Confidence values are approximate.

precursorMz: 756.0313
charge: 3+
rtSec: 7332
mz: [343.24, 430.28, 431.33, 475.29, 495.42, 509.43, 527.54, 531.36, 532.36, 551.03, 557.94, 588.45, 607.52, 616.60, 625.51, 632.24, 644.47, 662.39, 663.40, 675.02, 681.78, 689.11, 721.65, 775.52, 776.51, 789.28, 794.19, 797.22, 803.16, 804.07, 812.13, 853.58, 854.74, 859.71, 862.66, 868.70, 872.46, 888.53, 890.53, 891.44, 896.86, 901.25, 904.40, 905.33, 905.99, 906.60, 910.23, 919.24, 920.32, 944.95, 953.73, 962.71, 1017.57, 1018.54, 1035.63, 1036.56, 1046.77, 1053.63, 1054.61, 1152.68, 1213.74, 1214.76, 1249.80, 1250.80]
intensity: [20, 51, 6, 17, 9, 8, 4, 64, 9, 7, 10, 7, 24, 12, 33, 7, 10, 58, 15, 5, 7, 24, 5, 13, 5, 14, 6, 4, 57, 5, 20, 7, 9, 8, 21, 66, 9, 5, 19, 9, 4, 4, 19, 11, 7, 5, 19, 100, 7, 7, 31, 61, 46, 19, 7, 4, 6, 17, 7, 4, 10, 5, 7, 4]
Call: GDTDRMLDLPVYDLMTSPAR, 0.99
Mods: none
Explained intensity: 81%
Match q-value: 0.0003
Order not shown by the fragments: G1-L7, P18-A19
Fragment annotation: {"y3": 343.24, "y4": 430.28, "y5": 531.36, "y6": 662.39, "y7": 775.52, "y8": 890.53, "y9": 1053.63, "y10": 1152.68, "y11": 1249.80, "y11^2": 625.51, "b7": 789.28, "b8": 904.40, "b9": 1017.57, "b9^2": 509.43, "b10^2": 557.94, "b11": 1213.74, "b11^2": 607.52, "b12^2": 689.11, "b14^2": 803.16, "b15^2": 868.70, "b16^2": 919.24, "b17^2": 962.71, "b19^2": 1046.77, "y6-18": 644.47, "y8-18": 872.46, "y9-18": 1035.63, "y11-18^2": 616.60, "b17-18^2": 953.73, "y4 iso1": 431.33, "y5 iso1": 532.36, "y6 iso1": 663.40, "y7 iso1": 776.51, "y8 iso1": 891.44, "b8 iso1": 905.33, "b9 iso1": 1018.54, "y9 iso1": 1054.61, "b11 iso1": 1214.76, "y11 iso1": 1250.80}

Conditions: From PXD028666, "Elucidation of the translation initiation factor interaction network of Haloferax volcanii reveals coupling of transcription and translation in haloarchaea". Taxon: Haloferax volcanii. Recorded for this sample: material: cytoplasmic extract, nickel affinity eluate; extract: His6-tag co-affinity isolation, tryptic digest. Digestion protease: trypsin. Tandem mass spectra were obtained on LTQ Orbitrap Velos by means of CID fragmentation. Expect fragment mass errors of up to 0.5 m/z.